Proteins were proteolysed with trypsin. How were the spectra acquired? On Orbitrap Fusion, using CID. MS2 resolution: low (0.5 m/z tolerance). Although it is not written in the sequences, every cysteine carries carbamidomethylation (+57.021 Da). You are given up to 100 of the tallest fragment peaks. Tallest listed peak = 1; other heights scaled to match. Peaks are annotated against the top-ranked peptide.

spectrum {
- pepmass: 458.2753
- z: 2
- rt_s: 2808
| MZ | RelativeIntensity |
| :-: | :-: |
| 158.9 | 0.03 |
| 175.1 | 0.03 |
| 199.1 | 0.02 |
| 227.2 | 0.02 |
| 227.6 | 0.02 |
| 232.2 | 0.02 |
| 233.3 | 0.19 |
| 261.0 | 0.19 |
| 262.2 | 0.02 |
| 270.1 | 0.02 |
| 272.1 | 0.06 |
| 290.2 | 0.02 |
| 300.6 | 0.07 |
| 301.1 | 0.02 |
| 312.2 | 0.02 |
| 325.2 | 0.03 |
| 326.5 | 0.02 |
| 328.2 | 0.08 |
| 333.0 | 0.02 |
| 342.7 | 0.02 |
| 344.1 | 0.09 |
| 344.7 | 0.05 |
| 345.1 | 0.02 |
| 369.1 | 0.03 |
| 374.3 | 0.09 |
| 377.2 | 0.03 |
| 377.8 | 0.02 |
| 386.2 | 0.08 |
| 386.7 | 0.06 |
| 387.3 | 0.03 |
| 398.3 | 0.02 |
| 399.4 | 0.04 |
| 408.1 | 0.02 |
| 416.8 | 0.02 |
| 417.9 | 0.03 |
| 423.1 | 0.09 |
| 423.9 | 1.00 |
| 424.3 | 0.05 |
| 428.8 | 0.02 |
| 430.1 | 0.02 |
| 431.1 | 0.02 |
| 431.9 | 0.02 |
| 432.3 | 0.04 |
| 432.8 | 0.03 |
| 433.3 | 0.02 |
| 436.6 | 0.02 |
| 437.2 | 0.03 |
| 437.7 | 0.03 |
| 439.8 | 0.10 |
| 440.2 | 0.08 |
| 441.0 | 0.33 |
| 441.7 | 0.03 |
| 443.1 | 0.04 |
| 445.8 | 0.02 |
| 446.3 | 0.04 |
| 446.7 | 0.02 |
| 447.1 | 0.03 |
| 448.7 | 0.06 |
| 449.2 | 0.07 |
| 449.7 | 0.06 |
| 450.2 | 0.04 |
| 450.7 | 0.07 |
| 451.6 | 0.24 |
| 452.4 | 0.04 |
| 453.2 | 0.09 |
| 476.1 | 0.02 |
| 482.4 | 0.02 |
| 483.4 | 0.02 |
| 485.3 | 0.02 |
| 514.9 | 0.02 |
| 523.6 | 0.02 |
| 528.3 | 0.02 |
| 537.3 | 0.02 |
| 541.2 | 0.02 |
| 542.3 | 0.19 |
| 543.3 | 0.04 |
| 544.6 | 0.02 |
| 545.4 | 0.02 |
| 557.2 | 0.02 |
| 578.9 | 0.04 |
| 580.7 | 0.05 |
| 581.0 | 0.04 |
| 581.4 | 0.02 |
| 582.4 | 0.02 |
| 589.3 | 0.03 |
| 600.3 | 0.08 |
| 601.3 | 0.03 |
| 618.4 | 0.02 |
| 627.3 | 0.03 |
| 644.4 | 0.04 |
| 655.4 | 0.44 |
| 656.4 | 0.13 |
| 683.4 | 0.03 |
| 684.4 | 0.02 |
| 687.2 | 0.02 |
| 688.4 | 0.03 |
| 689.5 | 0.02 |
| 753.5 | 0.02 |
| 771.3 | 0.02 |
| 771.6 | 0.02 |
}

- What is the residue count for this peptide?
  Residue count: 8.

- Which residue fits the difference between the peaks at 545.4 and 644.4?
  Here the gap is 99.0, a match for valine (V) with its residue mass of 99.1.

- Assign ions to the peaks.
  y(1) 175.1 | a(2) 233.3 | b(2) 261.0 | y(2) 272.1 | b(3) 374.3 | y(5) 542.3 | y(5) iso1 543.3 | b(5) 545.4 | b(6)-NH3 627.3 | b(6) 644.4 | y(6) 655.4 | y(6) iso1 656.4

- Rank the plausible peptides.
  LFLGNVPR (confidence 99%)

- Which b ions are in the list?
  b2, b3, b5 and b6.

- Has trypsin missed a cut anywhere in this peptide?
  No missed cleavages.

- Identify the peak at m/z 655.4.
  The identity of the m/z 655.4 peak is y(6): the last 6 residues (LGNVPR), charge 1+.